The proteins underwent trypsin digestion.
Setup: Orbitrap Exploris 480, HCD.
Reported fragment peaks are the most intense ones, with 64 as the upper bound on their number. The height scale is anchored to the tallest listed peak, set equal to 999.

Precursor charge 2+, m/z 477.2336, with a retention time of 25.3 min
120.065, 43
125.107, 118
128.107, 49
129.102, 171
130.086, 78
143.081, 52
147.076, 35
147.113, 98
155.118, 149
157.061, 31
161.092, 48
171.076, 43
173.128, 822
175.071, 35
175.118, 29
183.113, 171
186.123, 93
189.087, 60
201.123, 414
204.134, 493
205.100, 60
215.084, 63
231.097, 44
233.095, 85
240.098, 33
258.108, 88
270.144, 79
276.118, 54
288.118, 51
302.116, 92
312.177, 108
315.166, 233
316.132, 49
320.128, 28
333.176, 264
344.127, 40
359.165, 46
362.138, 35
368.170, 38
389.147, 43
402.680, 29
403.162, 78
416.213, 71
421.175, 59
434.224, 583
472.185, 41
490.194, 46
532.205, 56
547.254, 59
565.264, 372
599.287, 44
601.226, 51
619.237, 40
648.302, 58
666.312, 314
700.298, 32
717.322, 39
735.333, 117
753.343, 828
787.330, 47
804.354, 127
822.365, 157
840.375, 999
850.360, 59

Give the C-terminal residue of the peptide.
Lysine, written K.

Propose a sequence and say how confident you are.
LSSTMTEGK - 99%

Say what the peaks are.
129.102 y1-H2O | 130.086 y1-NH3 | 147.076 int(SS-CO) | 147.113 y1 | 157.061 int(SS-H2O) | 161.092 int(ST-CO) | 171.076 int(ST-H2O) | 173.128 a2 | 175.071 int(SS) | 183.113 b2-H2O | 186.123 y2-H2O | 189.087 int(ST) | 201.123 b2 | 204.134 y2 | 205.100 int(TM-CO) | 215.084 int(TM-H2O) | 231.097 int(TE) | 233.095 int(TM) | 258.108 int(SST-H2O) | 270.144 b3-H2O | 276.118 int(SST) | 288.118 int(TEG) | 302.116 int(STM-H2O) | 315.166 y3-H2O | 320.128 int(STM) | 333.176 y3 | 344.127 int(MTE-H2O) | 362.138 int(MTE) | 368.170 y7-H2O++ | 416.213 y4-H2O | 421.175 int(STMT) | 434.224 y4 | 547.254 y5-H2O | 565.264 y5 | 648.302 y6-H2O | 666.312 y6 | 735.333 y7-H2O | 753.343 y7 | 822.365 y8-H2O | 840.375 y8

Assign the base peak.
You are looking at y8 at m/z 840.375, which corresponds to the last 8 residues (SSTMTEGK), charge 1+.

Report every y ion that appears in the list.
y1, y2, y3, y4, y5, y6, y7 and y8.

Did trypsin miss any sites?
There are none.

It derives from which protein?
Dihydrolipoamide acetyltransferase component of pyruvate dehydrogenase complex (AXG93_2190s1000, A0A176WGC8), residues 75 to 83 (other genes whose proteins hold it: 1).